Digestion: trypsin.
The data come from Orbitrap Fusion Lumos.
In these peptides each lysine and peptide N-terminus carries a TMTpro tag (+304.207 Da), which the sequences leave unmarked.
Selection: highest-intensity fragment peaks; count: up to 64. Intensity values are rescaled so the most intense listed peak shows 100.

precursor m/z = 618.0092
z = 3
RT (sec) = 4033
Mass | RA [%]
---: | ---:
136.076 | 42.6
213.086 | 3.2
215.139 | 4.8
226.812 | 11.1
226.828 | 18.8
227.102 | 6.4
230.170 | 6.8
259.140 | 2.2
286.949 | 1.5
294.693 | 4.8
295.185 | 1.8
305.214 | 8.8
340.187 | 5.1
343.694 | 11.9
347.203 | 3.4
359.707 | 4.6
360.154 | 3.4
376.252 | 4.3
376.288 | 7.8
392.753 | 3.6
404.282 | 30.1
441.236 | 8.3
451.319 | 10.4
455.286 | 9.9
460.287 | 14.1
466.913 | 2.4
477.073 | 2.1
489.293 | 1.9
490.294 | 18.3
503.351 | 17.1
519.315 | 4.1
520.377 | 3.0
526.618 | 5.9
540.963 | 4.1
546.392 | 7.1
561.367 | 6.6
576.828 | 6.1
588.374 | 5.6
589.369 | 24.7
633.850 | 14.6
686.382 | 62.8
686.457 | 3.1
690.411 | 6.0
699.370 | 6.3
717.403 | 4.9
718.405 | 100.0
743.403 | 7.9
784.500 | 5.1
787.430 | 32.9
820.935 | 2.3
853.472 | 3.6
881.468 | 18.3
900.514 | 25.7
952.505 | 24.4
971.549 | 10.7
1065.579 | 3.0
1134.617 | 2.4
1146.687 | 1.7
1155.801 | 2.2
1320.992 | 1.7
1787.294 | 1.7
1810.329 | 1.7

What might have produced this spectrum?
AGGVEYAITPEIATR
Probability correct: 99%

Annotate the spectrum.
b_5 at 718.405; y_6 at 686.382; imm Y at 136.076; y_7 at 787.430; y_8 at 900.514; b_7 at 952.505; b_3 at 490.294; b_6 at 881.468; y_4 at 460.287; y_6(2+) at 343.694; y_9 at 971.549; whole tag at 305.214; internal ITPE at 441.236; internal PE at 227.102; a_5 at 690.411; internal PEI at 340.187; internal IT at 215.139; b_1 at 376.252; a_6 at 853.472; y_3 at 347.203; b_8 at 1065.579; y_10 at 1134.617; y_2-17 at 259.140